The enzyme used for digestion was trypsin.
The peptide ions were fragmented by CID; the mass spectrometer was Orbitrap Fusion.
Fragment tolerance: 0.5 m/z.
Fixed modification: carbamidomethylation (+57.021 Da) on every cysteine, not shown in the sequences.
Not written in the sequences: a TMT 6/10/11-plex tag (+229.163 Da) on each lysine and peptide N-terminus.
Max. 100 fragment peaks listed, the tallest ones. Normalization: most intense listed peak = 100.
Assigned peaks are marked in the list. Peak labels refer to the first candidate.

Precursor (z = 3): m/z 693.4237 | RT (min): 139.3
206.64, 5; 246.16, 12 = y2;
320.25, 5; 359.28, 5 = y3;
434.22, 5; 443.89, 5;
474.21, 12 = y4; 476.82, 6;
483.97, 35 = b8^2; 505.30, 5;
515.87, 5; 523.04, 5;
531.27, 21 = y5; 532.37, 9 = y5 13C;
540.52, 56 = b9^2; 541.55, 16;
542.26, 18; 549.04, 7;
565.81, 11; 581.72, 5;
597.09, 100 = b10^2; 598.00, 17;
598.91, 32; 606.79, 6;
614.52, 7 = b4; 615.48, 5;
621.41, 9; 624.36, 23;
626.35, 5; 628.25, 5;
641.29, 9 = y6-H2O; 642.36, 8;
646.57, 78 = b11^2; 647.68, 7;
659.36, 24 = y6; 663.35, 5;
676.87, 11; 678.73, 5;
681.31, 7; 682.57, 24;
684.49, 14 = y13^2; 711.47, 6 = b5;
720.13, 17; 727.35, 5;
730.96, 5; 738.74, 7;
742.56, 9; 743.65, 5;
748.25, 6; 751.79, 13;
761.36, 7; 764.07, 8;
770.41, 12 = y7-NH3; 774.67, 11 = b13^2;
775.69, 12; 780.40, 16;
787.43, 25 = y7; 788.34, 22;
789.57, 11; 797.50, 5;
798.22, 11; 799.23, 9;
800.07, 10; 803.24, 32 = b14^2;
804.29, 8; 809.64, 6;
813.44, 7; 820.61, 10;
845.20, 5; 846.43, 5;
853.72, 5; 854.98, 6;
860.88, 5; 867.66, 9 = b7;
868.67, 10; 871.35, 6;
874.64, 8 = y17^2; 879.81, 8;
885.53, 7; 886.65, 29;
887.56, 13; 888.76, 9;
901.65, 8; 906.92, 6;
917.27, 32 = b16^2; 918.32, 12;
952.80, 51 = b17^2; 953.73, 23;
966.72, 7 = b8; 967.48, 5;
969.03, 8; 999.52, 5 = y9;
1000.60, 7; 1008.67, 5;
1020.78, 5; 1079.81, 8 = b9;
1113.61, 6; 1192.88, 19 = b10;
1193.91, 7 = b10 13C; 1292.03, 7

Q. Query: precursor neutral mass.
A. Subtract 1.00728 from the m/z and multiply the result by 3: 2077.249 Da.

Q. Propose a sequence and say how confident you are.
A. TVLAPGVVLIVQQGDLAR, very strong

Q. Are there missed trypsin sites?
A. No missed cleavages.

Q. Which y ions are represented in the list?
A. y2, y3, y4, y5, y6, y7, y9, y13 and y17.

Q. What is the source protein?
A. Protein mono-ADP-ribosyltransferase PARP14 (PARP14, Q460N5), residues 796 to 813.